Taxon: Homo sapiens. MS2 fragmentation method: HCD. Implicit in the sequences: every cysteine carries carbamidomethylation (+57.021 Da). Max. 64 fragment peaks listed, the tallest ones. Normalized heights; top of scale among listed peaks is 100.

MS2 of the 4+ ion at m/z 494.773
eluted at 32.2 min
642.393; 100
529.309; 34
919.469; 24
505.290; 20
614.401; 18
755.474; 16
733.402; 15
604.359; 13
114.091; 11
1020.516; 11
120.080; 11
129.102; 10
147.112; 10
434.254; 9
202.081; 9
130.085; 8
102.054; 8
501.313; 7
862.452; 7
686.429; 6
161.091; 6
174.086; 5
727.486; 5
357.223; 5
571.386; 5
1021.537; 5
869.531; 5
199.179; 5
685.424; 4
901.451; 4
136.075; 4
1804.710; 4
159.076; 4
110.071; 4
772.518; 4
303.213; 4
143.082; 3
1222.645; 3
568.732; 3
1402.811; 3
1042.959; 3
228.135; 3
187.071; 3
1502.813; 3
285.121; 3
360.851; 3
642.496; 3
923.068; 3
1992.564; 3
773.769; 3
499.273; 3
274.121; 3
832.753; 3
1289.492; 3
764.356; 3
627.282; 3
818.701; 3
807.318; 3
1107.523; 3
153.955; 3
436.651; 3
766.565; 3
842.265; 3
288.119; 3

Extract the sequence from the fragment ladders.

At charge 4+, a precursor m/z of 494.773 gives a neutral mass of 1975.063 Da.

The y series is read from the C-terminus and starts from water plus a proton (19.018):
y1 147.112: +128.094 = K
y2 303.213: +156.101 = R
y3 434.254: +131.041 = M
y4 505.290: +71.036 = A
y5 604.359: +99.069 = V
y6 733.402: +129.043 = E
y7 862.452: +129.050 = E
y8 919.469: +57.017 = G
y9 1020.516: +101.047 = T
From the end of the y ladder to the whole peptide (MH+): 955.55 = residues left unassigned

In the b series, reading runs from the N-terminus and begins at a proton (1.007):
b? 357.223: +356.216 = residues left unassigned
b? 529.309: +172.086 = a gap that could be A + T
b? 642.393: +113.084 = L/I
b? 755.474: +113.081 = L/I

b 755.474 plus y 1020.516 differs from the neutral mass plus two protons by 201.09 = a gap that could be N + S

Reading, N- to C-terminus: [356.216][172.086]LL[201.09]TGEEVAMRK (unresolved stretches are given as masses). L stands for leucine or isoleucine, which have the same mass.

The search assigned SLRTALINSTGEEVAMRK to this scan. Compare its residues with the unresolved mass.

SLR accounts for the 356.216 gap (calc. 356.217).
TA accounts for the 172.086 gap (calc. 172.085).
NS accounts for the 201.09 gap (calc. 201.075).
Total: 1975.052 Da calculated, 1975.063 Da from the precursor.

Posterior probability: 99%
Labelled peaks: 642.393 b(6), 529.309 b(5), 919.469 y(8), 505.290 y(4), 614.401 a(6), 755.474 b(7), 733.402 y(6), 604.359 y(5), 1020.516 y(9), 129.102 y(1)-H2O, 147.112 y(1), 434.254 y(3), 202.081 NS internal, 130.085 y(1)-NH3, 102.054 immonium E, 501.313 a(5), 862.452 y(7), 174.086 NS-CO internal, 727.486 a(7), 357.223 b(3), 901.451 y(8)-H2O, 159.076 TG internal, 303.213 y(2), 228.135 IN internal, 187.071 GE internal, 288.119 TGE internal